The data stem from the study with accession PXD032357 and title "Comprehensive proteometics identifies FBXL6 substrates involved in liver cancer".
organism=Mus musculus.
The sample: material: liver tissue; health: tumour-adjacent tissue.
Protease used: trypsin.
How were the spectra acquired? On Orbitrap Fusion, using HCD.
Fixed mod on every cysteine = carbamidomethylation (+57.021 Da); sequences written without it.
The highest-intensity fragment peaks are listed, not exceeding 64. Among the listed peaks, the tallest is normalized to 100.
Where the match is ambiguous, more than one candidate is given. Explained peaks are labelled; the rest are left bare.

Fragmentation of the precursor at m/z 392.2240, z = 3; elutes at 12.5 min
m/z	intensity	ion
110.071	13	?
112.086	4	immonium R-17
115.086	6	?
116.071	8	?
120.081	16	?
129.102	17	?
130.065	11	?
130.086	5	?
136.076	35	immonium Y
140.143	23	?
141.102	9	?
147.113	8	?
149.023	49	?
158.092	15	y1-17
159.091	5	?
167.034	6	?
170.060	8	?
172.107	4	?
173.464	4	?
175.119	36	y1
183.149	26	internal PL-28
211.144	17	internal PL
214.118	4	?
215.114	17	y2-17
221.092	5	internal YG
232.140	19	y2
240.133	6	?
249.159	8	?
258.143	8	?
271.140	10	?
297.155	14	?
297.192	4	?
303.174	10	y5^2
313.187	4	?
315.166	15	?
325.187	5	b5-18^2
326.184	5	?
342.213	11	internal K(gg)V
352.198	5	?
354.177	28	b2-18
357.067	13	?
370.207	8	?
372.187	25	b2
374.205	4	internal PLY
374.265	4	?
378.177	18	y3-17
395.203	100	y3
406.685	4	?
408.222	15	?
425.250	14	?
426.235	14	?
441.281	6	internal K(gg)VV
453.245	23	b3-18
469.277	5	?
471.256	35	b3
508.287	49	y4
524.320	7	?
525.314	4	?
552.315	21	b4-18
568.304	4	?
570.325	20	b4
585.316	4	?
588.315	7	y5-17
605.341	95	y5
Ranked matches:
- EK(gg)VVPLYGR (confidence 99%)
Share of listed intensity explained: 63%
Bonds covered: 7 of 8
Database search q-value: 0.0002
From protein: E3 ubiquitin-protein ligase RNF5 (Rnf5, O35445)
Protein positions: 74-82
Order not shown by the fragments: E1-K2